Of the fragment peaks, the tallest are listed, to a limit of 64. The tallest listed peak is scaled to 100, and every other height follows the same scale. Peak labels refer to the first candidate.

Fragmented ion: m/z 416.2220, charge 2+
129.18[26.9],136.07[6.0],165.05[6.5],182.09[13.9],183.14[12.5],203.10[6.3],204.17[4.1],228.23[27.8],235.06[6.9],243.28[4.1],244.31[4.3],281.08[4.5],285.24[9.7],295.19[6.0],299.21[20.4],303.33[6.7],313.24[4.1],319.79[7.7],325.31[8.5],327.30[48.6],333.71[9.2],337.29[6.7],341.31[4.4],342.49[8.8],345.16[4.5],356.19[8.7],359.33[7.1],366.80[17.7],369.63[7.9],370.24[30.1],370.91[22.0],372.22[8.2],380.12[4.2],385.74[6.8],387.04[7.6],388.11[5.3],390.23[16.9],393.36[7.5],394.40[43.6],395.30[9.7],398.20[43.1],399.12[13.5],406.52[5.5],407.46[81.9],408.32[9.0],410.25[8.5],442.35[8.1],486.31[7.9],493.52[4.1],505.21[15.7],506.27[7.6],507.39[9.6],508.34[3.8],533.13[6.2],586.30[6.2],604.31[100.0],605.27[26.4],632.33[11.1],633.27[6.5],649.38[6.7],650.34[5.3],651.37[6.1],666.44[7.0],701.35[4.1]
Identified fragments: b2 at 228.23 | y2-H2O at 285.24 | a3 at 299.21 | b3 at 327.30 | b6++ at 333.71 | y6++ at 366.80 | y3-H2O at 372.22 | y3 at 390.23 | precursor-H2O++ at 407.46 | b4 at 442.35 | y4 at 505.21 | y5-H2O at 586.30 | y5 at 604.31 | y5 M+1 at 605.27 | b6-NH3 at 649.38 | b6 at 666.44
Shortlist: {"VKVDSHF": "99%"}
Mods: none
Calculated mass: 830.4287 Da
Mass error: +1.0 ppm
Cleavages seen: 5 of 6
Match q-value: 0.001
Measured neutral mass: 830.429 Da

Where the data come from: The sample analysed here came from Homo sapiens. The proteins had been digested by chymotrypsin. The peptide ions were fragmented by CID. Expect fragment mass errors of up to 0.5 m/z.